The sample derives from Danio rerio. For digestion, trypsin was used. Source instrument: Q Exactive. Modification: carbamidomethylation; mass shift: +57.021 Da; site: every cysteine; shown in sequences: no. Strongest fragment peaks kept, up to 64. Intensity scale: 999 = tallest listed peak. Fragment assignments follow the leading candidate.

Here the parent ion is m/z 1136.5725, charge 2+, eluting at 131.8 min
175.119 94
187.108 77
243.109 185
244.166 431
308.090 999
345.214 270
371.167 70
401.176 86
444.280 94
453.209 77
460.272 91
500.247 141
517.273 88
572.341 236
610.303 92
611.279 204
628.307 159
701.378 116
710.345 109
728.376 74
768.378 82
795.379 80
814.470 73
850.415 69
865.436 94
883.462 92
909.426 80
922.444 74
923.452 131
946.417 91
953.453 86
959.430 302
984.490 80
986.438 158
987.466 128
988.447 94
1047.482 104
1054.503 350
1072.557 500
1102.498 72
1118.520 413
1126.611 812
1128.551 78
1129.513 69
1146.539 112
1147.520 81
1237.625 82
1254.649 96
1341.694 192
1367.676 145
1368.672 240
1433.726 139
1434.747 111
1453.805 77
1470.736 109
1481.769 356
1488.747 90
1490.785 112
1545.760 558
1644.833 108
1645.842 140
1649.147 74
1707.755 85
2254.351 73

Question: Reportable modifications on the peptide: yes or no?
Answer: Yes. Modification(s): oxidation on M9.

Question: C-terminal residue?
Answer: K, that is, lysine.

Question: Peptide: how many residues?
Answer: Peptide length = 22 residues.

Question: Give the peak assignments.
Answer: {"244.166": "y(2)", "345.214": "y(3)", "444.280": "y(4)", "572.341": "y(6)", "701.378": "y(7)", "814.470": "y(8)", "1126.611": "y(11)", "1341.694": "y(13)", "1488.747": "y(14)", "1545.760": "y(15)", "1644.833": "y(16)", "187.108": "b(2)", "500.247": "b(5)", "628.307": "b(6)", "1470.736": "y(14)-18", "1481.769": "y(15)-64", "610.303": "b(6)-18", "611.279": "b(6)-17", "710.345": "b(7)-17", "371.167": "internal QNQ", "401.176": "internal SAQN", "1645.842": "y(16) isotope"}

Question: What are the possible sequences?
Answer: {"VSAQNQVGM(ox)SQPTNLEGAVTPK": "90%"}